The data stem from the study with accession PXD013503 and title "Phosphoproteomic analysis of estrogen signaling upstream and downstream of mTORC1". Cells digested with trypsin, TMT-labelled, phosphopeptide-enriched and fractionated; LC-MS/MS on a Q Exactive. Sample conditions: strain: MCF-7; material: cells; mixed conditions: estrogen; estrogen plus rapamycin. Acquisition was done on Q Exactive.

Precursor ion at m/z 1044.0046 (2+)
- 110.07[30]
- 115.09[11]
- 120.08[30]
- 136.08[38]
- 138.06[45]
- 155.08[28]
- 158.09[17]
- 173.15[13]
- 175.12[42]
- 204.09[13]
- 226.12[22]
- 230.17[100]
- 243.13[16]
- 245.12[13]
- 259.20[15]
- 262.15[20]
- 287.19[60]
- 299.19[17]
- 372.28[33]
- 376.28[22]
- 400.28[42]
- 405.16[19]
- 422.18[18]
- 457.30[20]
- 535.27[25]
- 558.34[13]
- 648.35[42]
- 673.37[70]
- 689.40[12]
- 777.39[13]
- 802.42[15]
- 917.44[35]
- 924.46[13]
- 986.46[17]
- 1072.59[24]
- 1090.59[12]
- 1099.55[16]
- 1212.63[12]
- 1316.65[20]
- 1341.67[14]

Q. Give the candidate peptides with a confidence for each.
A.
- (tmt)-GLGTDEDS(ph)LIEIIC(cam)SR (90%)

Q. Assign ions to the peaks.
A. 158.09 (y1-17) | 175.12 (y1) | 230.17 (cleaved tag) | 243.13 (int. IE) | 245.12 (y2-17) | 259.20 (a1) | 262.15 (y2) | 287.19 (b1) | 372.28 (a2) | 400.28 (b2) | 405.16 (y3-17) | 422.18 (y3) | 457.30 (b3) | 535.27 (y4) | 558.34 (b4) | 648.35 (y5) | 673.37 (b5) | 777.39 (y6) | 802.42 (b6) | 917.44 (b7) | 986.46 (b8-98) | 1072.59 (y9-98) | 1099.55 (b9-98) | 1212.63 (b10-98) | 1316.65 (y11-98) | 1341.67 (b11-98)